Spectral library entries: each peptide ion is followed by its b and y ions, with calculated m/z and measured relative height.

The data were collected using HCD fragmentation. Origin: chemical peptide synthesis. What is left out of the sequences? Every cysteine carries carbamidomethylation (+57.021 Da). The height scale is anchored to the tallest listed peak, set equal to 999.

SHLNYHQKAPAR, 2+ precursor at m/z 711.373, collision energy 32
175.1190 190 y1+
225.0982 999 b2+
338.1823 420 b3+
343.2088 280 y3+
414.2459 280 y4+
452.2252 170 b4+
542.3409 130 y5+
542.7859 110 y9++
599.3280 569 y10++
615.2885 200 b5+
667.8574 330 y11++
670.3995 230 y6+
752.3475 110 b6+
807.4584 500 y7+
970.5217 200 y8+
1008.5010 140 b8+
1084.5647 719 y9+
1197.6487 340 y10+

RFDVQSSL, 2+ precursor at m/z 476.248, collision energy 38
132.1019 470 y1+
219.1339 240 y2+
304.1768 60 b2+
419.2037 999 b3+
518.2722 569 b4+
646.3307 260 b5+
733.3628 100 b6+
820.3948 40 b7+

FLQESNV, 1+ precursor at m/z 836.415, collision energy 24
232.1292 70 y2+
261.1598 220 b2+
319.1612 100 y3+
389.2183 919 b3+
448.2038 260 y4+
518.2609 999 b4+
576.2624 809 y5+
605.2930 699 b5+
689.3464 30 y6+
719.3359 579 b6+

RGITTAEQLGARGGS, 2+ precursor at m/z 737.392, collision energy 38
106.0499 30 y1+
214.1299 30 b2+
220.0928 20 y3+
327.2139 40 b3+
365.1981 50 b7++
376.1939 50 y4+
428.2616 40 b4+
429.2274 50 b8++
447.2310 20 y5+
485.7694 30 b9++
504.2525 120 y6+
529.3093 60 b5+
600.3464 140 b6+
617.3365 70 y7+
627.8493 270 b12++
656.3600 40 b13++
684.8707 130 b14++
729.3890 999 b7+
745.3951 200 y8+
857.4476 300 b8+
874.4377 80 y9+
945.4749 100 y10+
970.5316 100 b9+
1027.5531 130 b10+
1046.5225 120 y11+
1098.5902 140 b11+
1147.5702 130 y12+
1260.6543 70 y13+
1317.6757 160 y14+

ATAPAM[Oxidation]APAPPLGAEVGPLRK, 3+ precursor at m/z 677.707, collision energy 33
147.1128 10 y1+
173.0921 40 b2+
257.1790 20 y4++
285.6897 20 y5++
303.2139 10 y2+
335.2239 40 y6++
341.1819 10 b4+
399.7452 20 y7++
412.2191 10 b5+
435.2638 20 y8++
463.7745 30 y9++
513.3508 110 y4+
559.2545 20 b6+
568.8430 80 y11++
570.3722 350 y5+
617.3693 999 y12++
630.2916 40 b7+
652.8879 30 y13++
669.4406 210 y6+
701.4142 150 y14++
736.9328 90 y15++
798.3815 50 b9+
798.4832 80 y7+
810.4505 30 y16++
845.9691 30 y17++
869.5203 70 y8+
894.4955 50 y18++
926.5418 310 y9+
930.0140 10 y19++
1039.6259 100 y10+
1136.6786 220 y11+
1233.7313 160 y12+
1304.7686 20 y13+
1401.8213 100 y14+
1472.8584 20 y15+

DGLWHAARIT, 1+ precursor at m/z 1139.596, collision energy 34
286.1397 40 b3+
389.2507 50 y3+
460.2878 50 y4+
472.2191 40 b4+
531.3250 70 y5+
609.2780 280 b5+
668.3839 50 y6+
680.3151 320 b6+
751.3522 150 b7+
854.4631 30 y7+
907.4533 280 b8+
967.5472 10 y8+
1020.5374 110 b9+
1024.5687 999 y9+

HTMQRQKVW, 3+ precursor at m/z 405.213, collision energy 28
205.0972 792 y1+
239.1139 241 b2+
304.1656 138 y2+
391.6899 69 b6++
422.7430 69 y6++
455.7374 930 b7++
488.2633 241 y7++
505.2716 999 b8++
538.7871 448 y8++
844.4788 69 y6+

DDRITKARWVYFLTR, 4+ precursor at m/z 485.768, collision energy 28
175.1190 126 y1+
195.1290 76 y3++
268.6632 139 y4++
276.1666 480 y2+
301.1506 51 b5++
350.1949 63 y5++
381.5403 13 b9+++
387.1623 63 b3+
389.2507 999 y3+
414.5632 152 b10+++
447.2593 38 y10+++
468.9176 266 b11+++
478.7672 38 b8++
480.9419 38 y11+++
500.2463 76 b4+
517.9404 63 b12+++
536.3191 759 y4+
570.6702 25 y13+++
570.8193 25 y8++
571.8069 38 b9++
606.3378 228 y9++
609.0126 13 y14+++
621.3411 367 b10++
670.3853 101 y10++
699.3824 101 y5+
702.8727 430 b11++
720.9092 38 y11++
776.4070 177 b12++

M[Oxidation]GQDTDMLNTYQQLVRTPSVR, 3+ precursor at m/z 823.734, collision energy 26
175.1190 80 y1+
205.0641 200 b2+
333.1227 330 b3+
358.2141 20 y6++
407.7483 40 y7++
448.1497 200 b4+
458.2722 30 y4+
464.2903 40 y8++
528.3196 50 y9++
549.1973 50 b5+
559.3198 20 y5+
592.3489 60 y10++
664.2243 60 b6+
673.8806 140 y11++
724.4044 220 y12++
781.4259 759 y13++
795.2648 30 b7+
837.9680 669 y14++
903.4882 509 y15++
908.3488 20 b8+
961.0016 649 y16++
1011.5255 649 y17++
1022.3918 20 b9+
1069.0389 999 y18++
1133.0682 160 y19++
1161.5790 220 y20++

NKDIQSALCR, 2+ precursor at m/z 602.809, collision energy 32
175.1190 130 y1+
243.1452 190 b2+
335.1496 80 y2+
358.1721 300 b3+
448.2337 90 y3+
471.2562 110 b4+
519.2708 140 y4+
545.7873 170 y9++
599.3148 40 b5+
606.3028 460 y5+
734.3614 589 y6+
757.3839 20 b7+
847.4454 589 y7+
962.4724 999 y8+
1030.4987 20 b9+

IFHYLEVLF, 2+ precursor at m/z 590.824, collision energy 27
166.0863 500 y1+
279.1703 320 y2+
398.2187 60 b3+
402.2080 20 b6++
451.7422 40 b7++
508.2842 20 b8++
561.2820 90 b4+
674.3661 90 b5+
803.4086 500 b6+
902.4771 999 b7+
1015.5612 220 b8+

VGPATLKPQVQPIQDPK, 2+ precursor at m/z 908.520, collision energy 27
147.1128 20 y1+
244.1656 999 y2+
254.1499 20 b3+
325.1870 30 b4+
359.1925 60 y3+
426.2347 60 b5+
487.2511 60 y4+
539.3188 190 b6+
639.3643 30 y11++
667.4138 230 b7+
697.3879 170 y6+
746.4301 40 y13++
786.9409 100 b15++
825.4465 40 y7+
830.4750 130 y15++
858.9858 60 y16++
892.5251 20 b9+
924.5149 30 y8+
991.5935 60 b10+
1119.6521 160 b11+
1149.6262 679 y10+
1277.7212 140 y11+
1329.7889 50 b13+
1390.8053 40 y12+
1457.8475 40 b14+
1491.8529 20 y13+
1572.8744 460 b15+